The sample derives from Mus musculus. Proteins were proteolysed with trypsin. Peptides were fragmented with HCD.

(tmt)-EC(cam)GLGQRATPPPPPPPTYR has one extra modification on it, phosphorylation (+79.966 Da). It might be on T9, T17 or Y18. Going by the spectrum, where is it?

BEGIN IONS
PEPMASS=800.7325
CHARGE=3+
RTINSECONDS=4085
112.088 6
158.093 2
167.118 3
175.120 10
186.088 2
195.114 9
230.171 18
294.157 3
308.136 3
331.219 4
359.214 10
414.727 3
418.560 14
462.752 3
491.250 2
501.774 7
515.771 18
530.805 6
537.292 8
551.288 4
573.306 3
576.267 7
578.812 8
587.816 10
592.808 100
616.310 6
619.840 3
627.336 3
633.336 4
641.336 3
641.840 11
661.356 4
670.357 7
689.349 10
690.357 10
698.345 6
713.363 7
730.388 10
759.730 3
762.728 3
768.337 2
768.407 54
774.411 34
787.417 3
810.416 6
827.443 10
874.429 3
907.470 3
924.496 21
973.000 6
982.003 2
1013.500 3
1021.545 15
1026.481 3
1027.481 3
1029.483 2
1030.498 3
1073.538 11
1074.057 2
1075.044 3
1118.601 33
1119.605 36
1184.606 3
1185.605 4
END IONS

A fit to y8 at 924.496, y9 at 1021.545 and y10 at 1118.601 is obtained with T9 and not with T17. Ion(s) y8 at 924.496, y9 at 1021.545 and y10 at 1118.601: match for T9, no match for Y18. The location is T9: (tmt)-EC(cam)GLGQRAT(ph)PPPPPPPTYR.

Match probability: 0.99
Annotation: 112.088: immonium R-17, 158.093: y1-17, 167.118: internal PP-28, 175.120: y1, 186.088: internal GQ, 195.114: internal PP, 230.171: cleaved tag, 331.219: a1, 359.214: b1, 462.752: y8^2, 491.250: a2, 515.771: b7^2, 551.288: b8^2, 576.267: b3, 592.808: b9-98^2, 616.310: y5-17, 633.336: y5, 641.336: b10-98^2, 661.356: a4, 689.349: b4, 713.363: y6-17, 730.388: y6, 810.416: y7-17, 827.443: y7, 874.429: b6, 907.470: y8-17, 924.496: y8, 1013.500: b7-17, 1021.545: y9, 1118.601: y10, 1119.605: y10 iso1, 1184.606: b9-98, 1185.605: b9-98 iso1